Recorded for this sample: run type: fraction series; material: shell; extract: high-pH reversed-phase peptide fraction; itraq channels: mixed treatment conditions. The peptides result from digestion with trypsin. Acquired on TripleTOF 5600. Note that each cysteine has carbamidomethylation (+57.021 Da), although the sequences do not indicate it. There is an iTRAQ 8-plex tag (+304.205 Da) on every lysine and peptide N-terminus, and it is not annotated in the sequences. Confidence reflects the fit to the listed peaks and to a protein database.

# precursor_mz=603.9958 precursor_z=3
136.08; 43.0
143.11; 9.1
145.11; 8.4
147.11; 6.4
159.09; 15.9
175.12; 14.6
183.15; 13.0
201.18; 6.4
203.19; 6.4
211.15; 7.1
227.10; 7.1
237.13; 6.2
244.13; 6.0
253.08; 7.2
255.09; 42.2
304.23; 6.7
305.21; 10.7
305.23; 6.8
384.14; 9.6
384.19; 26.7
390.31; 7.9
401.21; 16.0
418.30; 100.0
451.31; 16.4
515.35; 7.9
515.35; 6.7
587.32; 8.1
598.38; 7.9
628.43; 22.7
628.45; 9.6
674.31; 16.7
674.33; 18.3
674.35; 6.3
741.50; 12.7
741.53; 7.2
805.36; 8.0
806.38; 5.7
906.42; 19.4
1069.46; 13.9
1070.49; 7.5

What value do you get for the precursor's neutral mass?
1808.966 Da, which is the difference m/z − 1.00728 multiplied by 3.

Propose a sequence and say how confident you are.
LPILYTMSWPER
Confidence: 99%
Also possible: none close

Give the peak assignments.
175.12: y(1) +R | 401.21: y(3) +PE | 674.33: y(5) +SW | 805.36: y(6) +M | 906.42: y(7) +T | 1069.46: y(8) +Y | 418.30: b(1) +L | 515.35: b(2) +P | 628.43: b(3) +I | 741.53: b(4) +L | 384.19: y(3)-NH3 | 390.31: a(1) | 227.10: internal PE | 136.08: imm(Y) | 159.09: imm(W) | 305.21: intact tag

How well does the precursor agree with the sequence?
The expected m/z is 604.0007, making the error -8.1 ppm.

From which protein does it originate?
1-deoxy-D-xylulose-5-phosphate reductoisomerase (Ahy_A01g001970, A0A445EQ23), residues 343 to 354; the same sequence is also encoded elsewhere (other genes: 1).

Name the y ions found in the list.
y1, y3, y5, y6, y7 and y8.

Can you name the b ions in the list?
b1, b2, b3 and b4.